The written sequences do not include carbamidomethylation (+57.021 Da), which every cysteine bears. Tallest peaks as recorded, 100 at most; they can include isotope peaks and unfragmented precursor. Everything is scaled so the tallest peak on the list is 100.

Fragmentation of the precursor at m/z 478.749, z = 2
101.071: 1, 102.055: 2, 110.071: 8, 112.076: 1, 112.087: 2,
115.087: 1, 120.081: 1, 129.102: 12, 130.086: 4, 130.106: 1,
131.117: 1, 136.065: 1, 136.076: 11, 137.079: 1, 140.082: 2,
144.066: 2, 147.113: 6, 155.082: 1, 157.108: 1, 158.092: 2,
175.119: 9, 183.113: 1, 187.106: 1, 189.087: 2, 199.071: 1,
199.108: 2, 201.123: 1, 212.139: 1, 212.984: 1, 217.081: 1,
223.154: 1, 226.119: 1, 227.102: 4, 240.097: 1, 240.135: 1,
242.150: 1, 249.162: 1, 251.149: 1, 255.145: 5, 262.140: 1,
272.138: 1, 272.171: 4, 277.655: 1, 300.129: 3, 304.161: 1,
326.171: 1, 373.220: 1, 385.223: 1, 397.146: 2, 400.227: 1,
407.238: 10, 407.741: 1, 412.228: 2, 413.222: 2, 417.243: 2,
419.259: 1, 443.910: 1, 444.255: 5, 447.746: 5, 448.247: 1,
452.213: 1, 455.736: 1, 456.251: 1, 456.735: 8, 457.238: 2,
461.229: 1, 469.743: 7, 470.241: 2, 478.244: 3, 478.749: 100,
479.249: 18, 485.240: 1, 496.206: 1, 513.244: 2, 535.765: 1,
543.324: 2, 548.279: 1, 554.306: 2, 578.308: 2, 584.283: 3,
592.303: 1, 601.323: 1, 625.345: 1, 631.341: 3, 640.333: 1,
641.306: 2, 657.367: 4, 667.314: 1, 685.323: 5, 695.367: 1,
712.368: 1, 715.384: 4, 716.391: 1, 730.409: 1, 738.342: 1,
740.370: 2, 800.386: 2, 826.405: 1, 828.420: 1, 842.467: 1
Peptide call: [Formyl]-DRNVATPR - fairly confident, 85%
Modifications: formylation on the N-terminus | Molecular formula: C38H65N15O14 | Theoretical neutral mass: 955.4835 Da | Matched intensity: 57% | Backbone bonds with an ion: 7 of 7 | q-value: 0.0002
Marked peaks: 478.749 [p 2+]; 479.249 [p 2+ iso1]; 407.238 [y7 2+]; 175.119 [y1]; 469.743 [p-H2O 2+]; 255.145 [y2-NH3]; 685.323 [b6]; 444.255 [y4]; 657.367 [y6]; 272.171 [y2]; 584.283 [b5]; 300.129 [b2]; 470.241 [p-H2O 2+ iso1]; 112.087 [imm(R-NH3)]; 543.324 [y5]; 397.146 [b3-NH3]; 513.244 [b4]; 158.092 [y1-NH3]; 157.108 [y1-H2O]; 373.220 [y3]; 640.333 [y6-NH3]; 667.314 [b6-H2O]; 496.206 [b4-NH3]; 407.741 [y7 2+ iso1]; 272.138 [a2]

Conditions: Derived from Mus musculus. Sample details: genotype: wild type; material: skeletal muscle; extract: integral membrane fraction (carbonate-extracted); time: adult. For digestion, trypsin was used.